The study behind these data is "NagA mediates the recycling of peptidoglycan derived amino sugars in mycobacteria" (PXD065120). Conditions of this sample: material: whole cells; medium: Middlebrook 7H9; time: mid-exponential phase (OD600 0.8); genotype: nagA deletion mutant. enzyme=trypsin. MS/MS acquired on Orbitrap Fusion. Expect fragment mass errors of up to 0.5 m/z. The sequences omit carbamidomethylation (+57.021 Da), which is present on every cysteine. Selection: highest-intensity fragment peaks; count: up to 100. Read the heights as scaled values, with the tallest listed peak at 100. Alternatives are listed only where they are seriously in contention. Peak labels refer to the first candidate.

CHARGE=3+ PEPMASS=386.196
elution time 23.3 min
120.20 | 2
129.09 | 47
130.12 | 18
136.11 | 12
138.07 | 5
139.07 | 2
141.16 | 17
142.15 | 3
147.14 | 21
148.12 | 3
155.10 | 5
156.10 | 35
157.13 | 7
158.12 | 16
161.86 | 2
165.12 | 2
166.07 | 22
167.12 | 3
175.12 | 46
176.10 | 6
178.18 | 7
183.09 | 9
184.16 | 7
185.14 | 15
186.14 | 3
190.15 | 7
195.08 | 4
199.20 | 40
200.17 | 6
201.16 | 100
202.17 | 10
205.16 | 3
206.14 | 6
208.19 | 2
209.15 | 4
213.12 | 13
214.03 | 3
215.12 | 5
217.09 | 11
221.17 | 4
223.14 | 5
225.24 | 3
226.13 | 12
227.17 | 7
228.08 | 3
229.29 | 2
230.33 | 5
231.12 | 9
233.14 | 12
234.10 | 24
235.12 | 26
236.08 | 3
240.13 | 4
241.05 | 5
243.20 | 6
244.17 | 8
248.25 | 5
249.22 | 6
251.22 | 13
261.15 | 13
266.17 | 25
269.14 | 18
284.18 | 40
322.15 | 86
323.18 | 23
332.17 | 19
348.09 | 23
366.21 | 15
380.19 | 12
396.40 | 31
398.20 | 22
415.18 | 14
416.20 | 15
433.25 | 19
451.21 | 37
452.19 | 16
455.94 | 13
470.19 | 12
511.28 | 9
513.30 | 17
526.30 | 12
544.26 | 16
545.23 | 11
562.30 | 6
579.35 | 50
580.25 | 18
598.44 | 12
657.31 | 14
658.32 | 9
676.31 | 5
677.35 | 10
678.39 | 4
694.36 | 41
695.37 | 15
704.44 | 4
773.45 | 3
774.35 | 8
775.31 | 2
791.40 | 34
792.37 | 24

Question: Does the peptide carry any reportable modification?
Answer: Negative.

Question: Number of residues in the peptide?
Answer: 9 amino acid residues.

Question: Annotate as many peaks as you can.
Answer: 158.12 is y1-17; 175.12 is y1; 201.16 is a2; 322.15 is y2; 366.21 is b3; 396.40 is y6^2+; 433.25 is y3-18; 451.21 is y3; 579.35 is y4; 580.25 is y4 13C; 677.35 is y5-17; 678.39 is y5-17 13C; 694.36 is y5; 695.37 is y5 13C; 791.40 is y6

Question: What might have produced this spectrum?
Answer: {"DIHPDKEFR": "very strong, 99%"}

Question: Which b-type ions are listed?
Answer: b3.

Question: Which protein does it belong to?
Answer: Metallo-beta-lactamase family protein (MSMEG_4342, A0R0C8), residues 98 to 106.

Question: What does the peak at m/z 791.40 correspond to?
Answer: m/z 791.40 is y6: the last 6 residues (PDKEFR), charge 1+.

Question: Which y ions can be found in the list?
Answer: y1, y2, y3, y4, y5 and y6.